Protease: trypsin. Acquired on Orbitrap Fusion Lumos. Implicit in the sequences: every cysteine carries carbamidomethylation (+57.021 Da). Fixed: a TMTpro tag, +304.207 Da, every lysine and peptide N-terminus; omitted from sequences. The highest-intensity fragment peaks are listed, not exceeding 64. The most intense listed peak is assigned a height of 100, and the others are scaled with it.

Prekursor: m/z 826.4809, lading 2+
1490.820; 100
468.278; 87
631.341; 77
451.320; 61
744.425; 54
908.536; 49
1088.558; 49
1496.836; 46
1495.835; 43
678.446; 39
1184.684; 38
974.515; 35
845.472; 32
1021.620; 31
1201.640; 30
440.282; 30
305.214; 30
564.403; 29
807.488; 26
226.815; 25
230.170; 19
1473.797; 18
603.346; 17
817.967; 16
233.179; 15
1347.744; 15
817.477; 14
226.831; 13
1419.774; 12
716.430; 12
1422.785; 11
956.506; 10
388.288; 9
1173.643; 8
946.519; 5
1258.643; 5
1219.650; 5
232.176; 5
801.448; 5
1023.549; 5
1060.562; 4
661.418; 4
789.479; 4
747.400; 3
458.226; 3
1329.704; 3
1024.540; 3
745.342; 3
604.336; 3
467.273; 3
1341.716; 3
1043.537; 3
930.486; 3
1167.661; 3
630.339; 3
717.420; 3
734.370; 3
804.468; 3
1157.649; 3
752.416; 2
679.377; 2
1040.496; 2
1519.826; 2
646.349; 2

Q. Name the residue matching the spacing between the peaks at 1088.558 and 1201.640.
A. Peak-to-peak difference 113.082; matches leucine or isoleucine (L/I), residue mass 113.084.

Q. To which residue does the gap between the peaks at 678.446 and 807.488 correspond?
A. The match is glutamate (E): gap 129.042, residue mass 129.043.

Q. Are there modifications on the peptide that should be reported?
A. No, there is none to report.

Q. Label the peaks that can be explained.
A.
y1: 451.32
y2: 564.40
y3: 678.45
y4: 807.49
y5: 908.54
y6: 1021.62
y7: 1184.68
b1: 468.28
b2: 631.34
b3: 744.43
b4: 845.47
b5: 974.52
b6: 1088.56
b7: 1201.64
y3-NH3: 661.42
y4-H2O: 789.48
y7-NH3: 1167.66
b5-H2O: 956.51
a1: 440.28
a2: 603.35
a3: 716.43
a5: 946.52
a6: 1060.56
a7: 1173.64
precursor-H2O(2+): 817.48
precursor-NH3(2+): 817.97
internal LTEN: 458.23
intact tag: 305.21

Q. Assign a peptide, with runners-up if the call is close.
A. YYLTENLK, 0.99